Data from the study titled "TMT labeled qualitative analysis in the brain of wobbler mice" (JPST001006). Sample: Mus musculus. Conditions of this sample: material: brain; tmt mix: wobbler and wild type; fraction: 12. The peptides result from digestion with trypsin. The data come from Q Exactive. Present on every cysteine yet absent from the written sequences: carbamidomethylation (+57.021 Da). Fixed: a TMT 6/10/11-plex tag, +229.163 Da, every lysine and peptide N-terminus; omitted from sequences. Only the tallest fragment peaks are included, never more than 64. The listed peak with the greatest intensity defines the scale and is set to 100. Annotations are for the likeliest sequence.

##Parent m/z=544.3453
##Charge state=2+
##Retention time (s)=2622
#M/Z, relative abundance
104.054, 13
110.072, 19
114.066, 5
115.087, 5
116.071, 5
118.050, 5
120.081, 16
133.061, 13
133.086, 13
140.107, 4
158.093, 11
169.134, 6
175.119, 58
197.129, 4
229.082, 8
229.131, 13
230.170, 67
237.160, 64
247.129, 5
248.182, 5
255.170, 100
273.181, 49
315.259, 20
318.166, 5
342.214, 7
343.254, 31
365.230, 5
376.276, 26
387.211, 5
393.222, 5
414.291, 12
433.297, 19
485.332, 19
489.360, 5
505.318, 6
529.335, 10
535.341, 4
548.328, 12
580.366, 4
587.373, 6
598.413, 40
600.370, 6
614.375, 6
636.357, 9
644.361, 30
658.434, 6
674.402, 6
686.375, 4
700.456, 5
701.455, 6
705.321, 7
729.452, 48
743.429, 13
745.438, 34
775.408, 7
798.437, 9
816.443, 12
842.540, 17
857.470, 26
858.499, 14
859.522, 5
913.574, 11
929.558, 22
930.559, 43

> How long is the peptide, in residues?
Length: 8 residues.

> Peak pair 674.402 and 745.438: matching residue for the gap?
The difference is 71.036, which corresponds to alanine (A), residue mass 71.037.

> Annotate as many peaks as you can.
175.119 [y1+ +R], 674.402 [y6+], 745.438 [y7+ +A], 343.254 [b1+ +I], 414.291 [b2+ +A], 485.332 [b3+ +A], 598.413 [b4+ +L], 729.452 [b5+ +M], 842.540 [b6+ +L], 913.574 [b7+ +A], 158.093 [y1-NH3+], 229.131 [y2-NH3+], 342.214 [y3-NH3+], 315.259 [a1+], 701.455 [a5+], 535.341 [precursor-H2O++], 104.054 [immonium M], 230.170 [tag ion]

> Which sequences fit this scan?
  IAALMLAR - 99%

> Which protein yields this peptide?
Coiled-coil domain-containing protein 177 (Ccdc177, Q3UHB8), residues 340 to 347.

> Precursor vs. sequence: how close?
By calculation the m/z is 544.3466, which means an error of -2.4 ppm.

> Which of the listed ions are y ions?
y1, y6 and y7.